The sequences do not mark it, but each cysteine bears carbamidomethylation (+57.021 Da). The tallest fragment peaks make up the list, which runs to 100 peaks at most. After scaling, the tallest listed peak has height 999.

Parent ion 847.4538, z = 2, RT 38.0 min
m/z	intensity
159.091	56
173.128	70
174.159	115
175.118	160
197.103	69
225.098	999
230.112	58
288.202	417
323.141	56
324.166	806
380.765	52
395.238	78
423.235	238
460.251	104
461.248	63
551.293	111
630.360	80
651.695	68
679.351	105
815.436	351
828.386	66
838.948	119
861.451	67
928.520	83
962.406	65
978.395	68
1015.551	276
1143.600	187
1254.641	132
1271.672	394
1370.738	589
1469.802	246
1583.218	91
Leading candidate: SHVVQQSIGQAVGDLR - 0.99
Modifications: none
Formula: C71H120N24O24
Theoretical neutral mass: 1692.8907 Da
Precursor error: +1.4 ppm
Matched intensity: 85%
Measured neutral mass: 1692.893 Da
Fragment ions: 175.12 is y1+, 197.10 is a2+, 225.10 is b2+, 288.20 is y2+, 324.17 is b3+, 395.24 is a4+, 423.24 is b4+, 460.25 is y4+, 551.29 is b5+, 630.36 is y6+, 679.35 is b6+, 815.44 is y8+, 861.45 is b8-H2O+, 928.52 is y9+, 1015.55 is y10+, 1143.60 is y11+, 1254.64 is y12-NH3+, 1271.67 is y12+, 1370.74 is y13+, 1469.80 is y14+

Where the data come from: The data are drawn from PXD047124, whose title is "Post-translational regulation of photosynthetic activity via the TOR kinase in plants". Sample origin: Nicotiana benthamiana. Experimental condition: material: leaf; treatment: biotin labelling; time: 30 min; extract: streptavidin enrichment of biotinylated proteins. enzyme=trypsin. For these measurements the instrument was Q Exactive and fragmentation was done by HCD.